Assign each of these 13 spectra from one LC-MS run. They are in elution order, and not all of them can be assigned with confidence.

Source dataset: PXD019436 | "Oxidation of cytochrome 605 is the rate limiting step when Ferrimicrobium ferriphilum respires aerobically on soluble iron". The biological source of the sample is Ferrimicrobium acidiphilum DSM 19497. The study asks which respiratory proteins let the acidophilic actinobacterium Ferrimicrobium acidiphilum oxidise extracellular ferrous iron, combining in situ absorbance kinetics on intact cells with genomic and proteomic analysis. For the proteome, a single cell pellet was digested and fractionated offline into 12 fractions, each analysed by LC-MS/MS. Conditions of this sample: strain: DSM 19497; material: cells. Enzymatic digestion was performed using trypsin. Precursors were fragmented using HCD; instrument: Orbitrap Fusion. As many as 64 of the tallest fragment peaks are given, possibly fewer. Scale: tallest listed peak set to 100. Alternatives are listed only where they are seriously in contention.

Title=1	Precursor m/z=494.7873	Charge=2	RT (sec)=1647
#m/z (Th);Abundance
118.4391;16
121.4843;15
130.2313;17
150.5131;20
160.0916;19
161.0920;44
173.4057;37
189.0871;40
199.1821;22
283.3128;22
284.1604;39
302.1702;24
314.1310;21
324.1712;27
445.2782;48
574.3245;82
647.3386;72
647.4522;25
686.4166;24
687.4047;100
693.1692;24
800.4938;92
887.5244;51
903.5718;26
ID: TSLIQ(deam)GLQK
Est. probability: 0.98
Elemental formula: C43H77N11O15; Theoretical neutral mass: 987.5601 Da; Matched intensity: 57%; Neutral mass: 987.560 Da; Residues whose order the peaks leave open: G6-K9
Interpreted peaks: 161.0920 [a2], 189.0871 [b2], 284.1604 [b3-H2O], 302.1702 [b3], 445.2782 [y4], 574.3245 [y5], 687.4047 [y6], 800.4938 [y7], 887.5244 [y8]

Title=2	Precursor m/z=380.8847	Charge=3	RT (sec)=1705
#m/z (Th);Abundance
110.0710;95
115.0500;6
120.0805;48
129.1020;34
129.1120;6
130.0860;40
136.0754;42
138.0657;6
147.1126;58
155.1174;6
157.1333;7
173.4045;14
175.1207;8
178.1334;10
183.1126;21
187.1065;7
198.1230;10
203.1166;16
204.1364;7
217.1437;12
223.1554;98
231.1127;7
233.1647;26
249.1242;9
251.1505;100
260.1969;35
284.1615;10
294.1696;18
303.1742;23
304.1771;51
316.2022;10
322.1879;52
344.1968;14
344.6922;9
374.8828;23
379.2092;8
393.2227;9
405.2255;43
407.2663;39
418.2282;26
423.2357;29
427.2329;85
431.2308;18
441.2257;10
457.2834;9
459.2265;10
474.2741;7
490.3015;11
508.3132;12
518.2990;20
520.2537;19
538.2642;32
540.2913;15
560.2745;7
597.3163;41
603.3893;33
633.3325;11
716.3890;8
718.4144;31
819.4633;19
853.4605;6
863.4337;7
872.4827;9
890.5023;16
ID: HIATD(-h2o)LTFIK
Est. probability: 0.35
Close rivals: HIATDLT(-h2o)FIK - 0.35
The site of the modification is ambiguous.
Neutral mass: 1139.632 Da
Interpreted peaks for the leading candidate: 110.0710 [immonium H], 120.0805 [immonium F], 129.1020 [y1-H2O], 130.0860 [y1-NH3], 147.1126 [y1], 203.1166 [b4-H2O++], 204.1364 [y3++], 223.1554 [a2], 231.1127 [int. TF-H2O], 249.1242 [int. TF], 251.1505 [b2], 260.1969 [y2], 304.1771 [b3-H2O], 322.1879 [b3], 374.8828 [prec-H2O+++], 405.2255 [b4-H2O], 407.2663 [y3], 423.2357 [b4], 441.2257 [b8++], 459.2265 [int. D(-h2o)LTF], 490.3015 [y4-H2O], 508.3132 [y4], 520.2537 [b5], 603.3893 [y5-H2O], 633.3325 [b6], 718.4144 [y6], 819.4633 [y7], 872.4827 [y8-H2O], 890.5023 [y8]

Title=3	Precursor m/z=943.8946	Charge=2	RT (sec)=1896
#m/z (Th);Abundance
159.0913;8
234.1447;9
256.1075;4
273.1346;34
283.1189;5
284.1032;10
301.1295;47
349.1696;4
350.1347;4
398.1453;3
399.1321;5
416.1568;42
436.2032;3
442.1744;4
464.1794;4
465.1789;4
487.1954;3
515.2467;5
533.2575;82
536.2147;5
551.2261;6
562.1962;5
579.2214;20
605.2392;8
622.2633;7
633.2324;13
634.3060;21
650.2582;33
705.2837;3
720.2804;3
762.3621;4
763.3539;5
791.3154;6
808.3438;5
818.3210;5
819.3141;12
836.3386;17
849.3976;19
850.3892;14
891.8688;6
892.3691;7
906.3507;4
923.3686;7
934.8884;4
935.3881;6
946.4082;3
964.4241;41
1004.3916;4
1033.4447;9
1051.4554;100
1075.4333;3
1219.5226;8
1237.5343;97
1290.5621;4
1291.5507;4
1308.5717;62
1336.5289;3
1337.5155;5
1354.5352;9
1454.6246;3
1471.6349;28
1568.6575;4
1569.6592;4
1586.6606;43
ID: NWDYAWSN(deam)SQTPSDSK
Est. probability: 0.90
Close rivals: NWDYAWSNSQ(deam)TPSDSK - 0.10
The site of the modification is ambiguous.
Elemental formula: C82H111N21O31; Theoretical neutral mass: 1885.7755 Da; Matched intensity: 92%; Neutral mass: 1885.775 Da; Residues whose order the peaks leave open: N1-W2, S15-K16
Interpreted peaks for the leading candidate: 159.0913 [immonium W], 234.1447 [y2], 273.1346 [a2], 283.1189 [b2-H2O], 284.1032 [b2-NH3], 301.1295 [b2], 349.1696 [y3], 350.1347 [int. DYA], 398.1453 [b3-H2O], 399.1321 [b3-NH3], 416.1568 [b3], 436.2032 [y4], 465.1789 [int. WDY], 515.2467 [y5-H2O], 533.2575 [y5], 536.2147 [int. WDYA], 551.2261 [a4], 562.1962 [b4-NH3], 579.2214 [b4], 622.2633 [a5], 633.2324 [b5-NH3], 634.3060 [y6], 650.2582 [b5], 762.3621 [y7], 808.3438 [a6], 818.3210 [b6-H2O], 819.3141 [b6-NH3], 836.3386 [b6], 849.3976 [y8], 906.3507 [b7-NH3], 923.3686 [b7], 934.8884 [prec-H2O++], 935.3881 [prec-NH3++], 946.4082 [y9-H2O], 964.4241 [y9], 1033.4447 [y10-H2O], 1051.4554 [y10], 1219.5226 [y11-H2O], 1237.5343 [y11], 1290.5621 [y12-H2O], 1291.5507 [y12-NH3], 1308.5717 [y12], 1336.5289 [b11-H2O], 1337.5155 [b11-NH3], 1354.5352 [b11], 1471.6349 [y13], 1568.6575 [y14-H2O], 1569.6592 [y14-H2O 13C], 1586.6606 [y14]

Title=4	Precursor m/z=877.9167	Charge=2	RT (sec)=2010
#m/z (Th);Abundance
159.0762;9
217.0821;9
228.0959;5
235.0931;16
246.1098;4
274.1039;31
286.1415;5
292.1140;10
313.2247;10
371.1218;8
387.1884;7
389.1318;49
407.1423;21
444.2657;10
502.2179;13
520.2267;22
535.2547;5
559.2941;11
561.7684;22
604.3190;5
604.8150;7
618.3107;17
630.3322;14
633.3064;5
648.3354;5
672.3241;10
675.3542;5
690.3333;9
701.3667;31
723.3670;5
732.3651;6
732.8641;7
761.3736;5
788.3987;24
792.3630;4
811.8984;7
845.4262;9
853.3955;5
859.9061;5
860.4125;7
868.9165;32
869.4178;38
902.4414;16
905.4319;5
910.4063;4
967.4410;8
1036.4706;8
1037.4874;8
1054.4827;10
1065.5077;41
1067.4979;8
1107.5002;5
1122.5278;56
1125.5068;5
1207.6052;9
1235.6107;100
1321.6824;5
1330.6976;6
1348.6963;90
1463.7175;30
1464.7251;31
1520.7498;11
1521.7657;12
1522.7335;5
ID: KAIMDAASGGYGLIDGTD
Est. probability: 0.99
Elemental formula: C74H119N19O28S; Theoretical neutral mass: 1753.8193 Da; Matched intensity: 88%; Neutral mass: 1753.819 Da; Peptide ends: one end was not made by the enzyme; Residues whose order the peaks leave open: K1-I3, T17-D18
Interpreted peaks: 159.0762 [int. AS], 217.0821 [y2-H2O], 235.0931 [y2], 274.1039 [y3-H2O], 286.1415 [int. IDG], 292.1140 [y3], 313.2247 [b3], 387.1884 [int. IDGT], 389.1318 [y4-H2O], 407.1423 [y4], 444.2657 [b4], 502.2179 [y5-H2O], 520.2267 [y5], 559.2941 [b5], 561.7684 [b12++], 618.3107 [b13++], 630.3322 [b6], 633.3064 [y6], 672.3241 [y7-H2O], 690.3333 [y7], 701.3667 [b7], 723.3670 [b15-H2O++], 732.3651 [b15++], 732.8641 [b15++ 13C], 788.3987 [b8], 845.4262 [b9], 853.3955 [y8], 868.9165 [prec-H2O++], 869.4178 [prec-H2O++ 13C], 902.4414 [b10], 967.4410 [y10], 1036.4706 [y11-H2O], 1065.5077 [b11], 1107.5002 [y12-H2O], 1122.5278 [b12], 1125.5068 [y12], 1235.6107 [b13], 1330.6976 [b14-H2O], 1348.6963 [b14], 1463.7175 [b15], 1464.7251 [b15 13C], 1520.7498 [b16], 1521.7657 [b16 13C]

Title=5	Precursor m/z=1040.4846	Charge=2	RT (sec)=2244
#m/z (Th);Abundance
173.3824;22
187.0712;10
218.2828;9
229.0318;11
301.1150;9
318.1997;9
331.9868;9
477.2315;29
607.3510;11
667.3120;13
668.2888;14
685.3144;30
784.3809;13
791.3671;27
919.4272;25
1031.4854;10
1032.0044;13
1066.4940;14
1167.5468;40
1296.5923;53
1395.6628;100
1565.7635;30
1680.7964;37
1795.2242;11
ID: GENVDGIVQ(deam)TFQWQN(deam)GGTK
Est. probability: 0.98
Elemental formula: C90H134N24O33; Theoretical neutral mass: 2078.9545 Da; Matched intensity: 83%; Neutral mass: 2078.955 Da; Residues whose order the peaks leave open: G1-E2, G6-I7, W13-Q14, N15-K19
Interpreted peaks: 187.0712 [b2], 301.1150 [b3], 477.2315 [y5], 667.3120 [b7-H2O], 668.2888 [b7-NH3], 685.3144 [b7], 784.3809 [b8], 791.3671 [y7], 919.4272 [y8], 1031.4854 [prec-H2O++], 1066.4940 [y9], 1167.5468 [y10], 1296.5923 [y11], 1395.6628 [y12], 1565.7635 [y14], 1680.7964 [y15]

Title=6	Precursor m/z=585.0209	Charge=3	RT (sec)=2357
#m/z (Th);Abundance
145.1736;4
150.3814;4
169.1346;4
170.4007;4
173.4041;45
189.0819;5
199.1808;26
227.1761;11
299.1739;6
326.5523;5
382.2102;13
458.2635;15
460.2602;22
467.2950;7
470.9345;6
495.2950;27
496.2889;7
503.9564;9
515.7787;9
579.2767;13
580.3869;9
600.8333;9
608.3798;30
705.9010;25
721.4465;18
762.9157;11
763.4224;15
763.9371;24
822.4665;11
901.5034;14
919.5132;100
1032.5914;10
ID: LLPVGQILPTSTSVSLK
Est. probability: 0.90
Elemental formula: C80H141N19O24; Theoretical neutral mass: 1752.0397 Da; Matched intensity: 62%; Neutral mass: 1752.041 Da; Peptide ends: one end was not made by the enzyme; Residues whose order the peaks leave open: P3-Q6, T10-K17
Interpreted peaks: 199.1808 [a2], 227.1761 [b2], 299.1739 [int. GQI], 382.2102 [int. PVGQ], 460.2602 [y9++], 495.2950 [int. PVGQI], 580.3869 [a6], 608.3798 [b6], 721.4465 [b7], 763.9371 [y15++], 822.4665 [y8], 901.5034 [y9-H2O], 919.5132 [y9], 1032.5914 [y10]

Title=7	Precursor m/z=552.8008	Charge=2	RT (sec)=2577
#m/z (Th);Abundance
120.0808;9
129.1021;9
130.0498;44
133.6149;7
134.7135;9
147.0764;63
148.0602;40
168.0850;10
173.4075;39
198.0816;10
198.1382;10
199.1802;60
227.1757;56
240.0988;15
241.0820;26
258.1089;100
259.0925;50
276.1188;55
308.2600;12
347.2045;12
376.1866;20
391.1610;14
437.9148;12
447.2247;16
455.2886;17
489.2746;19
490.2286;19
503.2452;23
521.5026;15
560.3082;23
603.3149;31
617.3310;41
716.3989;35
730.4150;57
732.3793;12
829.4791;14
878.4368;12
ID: LLIDFAGVQQ(deam)
Est. probability: 0.75
Close rivals: LLIDFAGVQ(deam)Q - 0.25
The site of the modification is ambiguous.
Neutral mass: 1103.587 Da
Interpreted peaks for the leading candidate: 120.0808 [immonium F], 130.0498 [y1-H2O], 148.0602 [y1], 199.1802 [a2], 227.1757 [b2], 258.1089 [y2-H2O], 259.0925 [y2-NH3], 276.1188 [y2], 376.1866 [int. IDF], 391.1610 [int. DFAG], 447.2247 [int. IDFA], 455.2886 [b4], 489.2746 [int. LIDF], 503.2452 [y5], 730.4150 [b7], 829.4791 [b8], 878.4368 [y8]

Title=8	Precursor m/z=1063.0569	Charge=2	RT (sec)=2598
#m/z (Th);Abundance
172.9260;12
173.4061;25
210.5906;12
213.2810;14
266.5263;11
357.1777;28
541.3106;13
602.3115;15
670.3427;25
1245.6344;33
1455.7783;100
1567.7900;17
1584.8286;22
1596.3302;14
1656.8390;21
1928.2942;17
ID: EVQLAEPLPFDLDATELPK
Est. probability: 0.60
Neutral mass: 2124.099 Da
Interpreted peaks: 357.1777 [b3], 670.3427 [b6], 1245.6344 [y11], 1455.7783 [y13], 1567.7900 [y14-NH3], 1584.8286 [y14]

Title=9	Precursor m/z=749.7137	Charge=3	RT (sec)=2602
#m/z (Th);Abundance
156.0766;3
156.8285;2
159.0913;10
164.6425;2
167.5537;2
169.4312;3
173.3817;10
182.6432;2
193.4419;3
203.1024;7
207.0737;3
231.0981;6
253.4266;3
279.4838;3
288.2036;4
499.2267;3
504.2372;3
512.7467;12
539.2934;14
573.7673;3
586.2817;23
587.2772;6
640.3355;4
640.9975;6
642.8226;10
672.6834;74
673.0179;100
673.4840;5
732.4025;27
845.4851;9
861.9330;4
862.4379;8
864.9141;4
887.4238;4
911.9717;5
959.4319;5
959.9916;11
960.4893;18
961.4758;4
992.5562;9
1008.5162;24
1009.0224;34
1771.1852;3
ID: TEPPVSNSAFSHFLPFAEIR via the M+1 peak
Est. probability: 0.90
Elemental formula: C104H152N26O30; Theoretical neutral mass: 2245.1168 Da; Matched intensity: 69%; Neutral mass: 2246.119 Da (M+1 peak); Residues whose order the peaks leave open: T1-E2, P4-V5, S6-H12, P15-E18, I19-R20
Interpreted peaks: 203.1024 [a2], 231.0981 [b2], 288.2036 [y2], 640.3355 [y17+++], 672.6834 [y18+++], 673.0179 [y18+++ 13C], 732.4025 [y6], 845.4851 [y7], 861.9330 [y15++], 862.4379 [y15++ 13C], 959.9916 [y17++], 960.4893 [y17++ 13C], 992.5562 [y8], 1008.5162 [y18++], 1009.0224 [y18++ 13C]

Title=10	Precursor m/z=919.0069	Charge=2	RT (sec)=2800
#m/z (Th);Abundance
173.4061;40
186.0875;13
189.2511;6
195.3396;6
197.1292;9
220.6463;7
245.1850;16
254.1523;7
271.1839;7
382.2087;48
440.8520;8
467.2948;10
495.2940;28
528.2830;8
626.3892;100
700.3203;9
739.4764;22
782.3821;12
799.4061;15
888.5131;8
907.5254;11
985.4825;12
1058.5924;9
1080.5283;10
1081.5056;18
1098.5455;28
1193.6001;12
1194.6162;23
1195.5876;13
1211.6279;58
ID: INSEGAQVGELLPVGQIL
Est. probability: 0.90
Elemental formula: C81H137N21O27; Theoretical neutral mass: 1835.9993 Da; Matched intensity: 74%; Neutral mass: 1835.999 Da; Peptide ends: one end was not made by the enzyme; Residues whose order the peaks leave open: I1-Q7, G9-L11, P13-Q16
Interpreted peaks: 186.0875 [int. GQ], 197.1292 [int. PV], 245.1850 [y2], 254.1523 [int. PVG], 382.2087 [int. PVGQ], 495.2940 [int. PVGQI], 626.3892 [y6], 700.3203 [b7], 739.4764 [y7], 782.3821 [b8-NH3], 799.4061 [b8], 1080.5283 [b11-H2O], 1081.5056 [b11-NH3], 1098.5455 [b11], 1193.6001 [b12-H2O], 1194.6162 [b12-NH3], 1211.6279 [b12]

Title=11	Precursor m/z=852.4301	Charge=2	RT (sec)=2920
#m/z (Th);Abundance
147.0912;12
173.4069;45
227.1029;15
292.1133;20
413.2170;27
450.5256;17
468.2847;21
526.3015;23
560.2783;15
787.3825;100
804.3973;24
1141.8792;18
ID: YDIPFPAIPEVGISGE
Est. probability: 0.60
Neutral mass: 1702.846 Da
Interpreted peaks: 227.1029 [int. PE], 292.1133 [y3], 413.2170 [int. PFPA], 526.3015 [int. PFPAI], 787.3825 [y8], 804.3973 [b7]

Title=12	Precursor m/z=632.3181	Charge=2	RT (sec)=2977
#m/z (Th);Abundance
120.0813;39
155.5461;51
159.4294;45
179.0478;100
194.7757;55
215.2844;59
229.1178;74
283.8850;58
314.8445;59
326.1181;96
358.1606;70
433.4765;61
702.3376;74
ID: DLELIGSPIFC(cam)
Est. probability: 0.85
Elemental formula: C57H90N12O18S; Theoretical neutral mass: 1262.6217 Da; Matched intensity: 45%; Neutral mass: 1262.622 Da; Peptide ends: one end was not made by the enzyme; Residues whose order the peaks leave open: D1-L2, L4-I9
Interpreted peaks: 120.0813 [immonium F], 179.0478 [y1], 229.1178 [b2], 326.1181 [y2], 358.1606 [b3]

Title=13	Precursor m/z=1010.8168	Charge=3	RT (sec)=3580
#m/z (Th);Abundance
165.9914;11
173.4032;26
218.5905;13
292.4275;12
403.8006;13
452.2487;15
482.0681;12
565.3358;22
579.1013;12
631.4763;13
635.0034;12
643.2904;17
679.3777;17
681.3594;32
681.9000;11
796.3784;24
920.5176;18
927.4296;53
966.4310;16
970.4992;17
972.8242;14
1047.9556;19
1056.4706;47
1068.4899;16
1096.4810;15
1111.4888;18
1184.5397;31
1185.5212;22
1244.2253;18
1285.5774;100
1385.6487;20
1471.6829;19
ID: GLALNLNLQ(deam)YAN(deam)GNTSVTQEMDAYASAAK
Est. probability: 0.30
Close rivals: GLALNLNLQYAN(deam)GN(deam)TSVTQEMDAYASAAK - 0.30; GLALNLN(deam)LQYAN(deam)GNTSVTQEMDAYASAAK - 0.10; GLALN(deam)LNLQYAN(deam)GNTSVTQEMDAYASAAK - 0.05
The site of the modification is ambiguous.
Neutral mass: 3029.429 Da
Interpreted peaks for the leading candidate: 452.2487 [b5-NH3], 565.3358 [b6-NH3], 643.2904 [y12++], 679.3777 [b7-NH3], 681.3594 [y7], 796.3784 [y8], 920.5176 [b9-H2O], 927.4296 [y9], 1056.4706 [y10], 1111.4888 [y21++], 1184.5397 [y11], 1285.5774 [y12], 1471.6829 [y14]